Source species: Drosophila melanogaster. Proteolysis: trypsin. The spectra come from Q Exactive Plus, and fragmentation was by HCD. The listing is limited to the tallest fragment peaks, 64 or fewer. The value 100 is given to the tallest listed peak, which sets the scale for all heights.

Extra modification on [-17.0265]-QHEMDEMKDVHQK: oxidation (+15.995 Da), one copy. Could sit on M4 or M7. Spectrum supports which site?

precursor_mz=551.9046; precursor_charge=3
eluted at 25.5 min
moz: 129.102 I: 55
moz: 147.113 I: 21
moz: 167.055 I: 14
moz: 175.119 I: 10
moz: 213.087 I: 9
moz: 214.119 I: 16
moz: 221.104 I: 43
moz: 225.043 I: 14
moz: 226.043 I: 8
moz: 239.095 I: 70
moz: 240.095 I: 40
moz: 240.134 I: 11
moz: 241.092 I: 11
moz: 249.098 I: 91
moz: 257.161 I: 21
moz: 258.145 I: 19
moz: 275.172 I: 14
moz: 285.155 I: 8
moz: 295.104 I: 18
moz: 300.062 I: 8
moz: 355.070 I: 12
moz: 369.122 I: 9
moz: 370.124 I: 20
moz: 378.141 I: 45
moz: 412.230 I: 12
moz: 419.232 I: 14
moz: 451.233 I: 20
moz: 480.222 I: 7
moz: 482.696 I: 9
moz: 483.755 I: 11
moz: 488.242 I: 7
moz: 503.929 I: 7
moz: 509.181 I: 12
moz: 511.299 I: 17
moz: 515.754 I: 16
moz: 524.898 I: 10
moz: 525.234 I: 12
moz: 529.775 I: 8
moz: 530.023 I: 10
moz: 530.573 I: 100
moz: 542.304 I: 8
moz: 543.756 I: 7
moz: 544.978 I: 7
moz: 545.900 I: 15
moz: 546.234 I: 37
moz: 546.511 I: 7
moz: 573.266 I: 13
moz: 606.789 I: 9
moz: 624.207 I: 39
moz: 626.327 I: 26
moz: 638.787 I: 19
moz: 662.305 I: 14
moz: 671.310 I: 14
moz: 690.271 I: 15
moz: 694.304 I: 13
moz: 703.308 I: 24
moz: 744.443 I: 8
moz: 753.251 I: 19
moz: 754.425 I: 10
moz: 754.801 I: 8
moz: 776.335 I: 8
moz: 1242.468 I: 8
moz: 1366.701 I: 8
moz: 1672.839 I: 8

When tested against y7(2+) at 451.233, b5 at 624.207 and b6 at 753.251, the placement at M7 holds and the placement at M4 does not. The site is M7, and the peptide is written [-17.0265]-QHEMDEM[+15.9949]KDVHQK.

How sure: 0.99
Fragment annotation: 530.573 [prec-CH4SO(3+)], 249.098 [b2], 129.102 [y1-H2O], 378.141 [b3], 221.104 [a2], 624.207 [b5], 546.234 [prec-NH3(3+)], 626.327 [y5], 703.308 [y11(2+)], 147.113 [y1], 257.161 [y2-H2O], 451.233 [y7(2+)], 753.251 [b6], 258.145 [y2-NH3], 638.787 [y10(2+)], 511.299 [y4], 515.754 [y8(2+)], 545.900 [prec-H2O(3+)], 690.271 [b11(2+)], 275.172 [y2], 671.310 [y11-CH4SO(2+)], 419.232 [y7-CH4SO(2+)], 694.304 [y11-H2O(2+)], 573.266 [y9(2+)], 412.230 [y3], 509.181 [b4], 483.755 [y8-CH4SO(2+)], 754.425 [y6], 606.789 [y10-CH4SO(2+)], 1242.468 [b10], 480.222 [int(DVHQ)]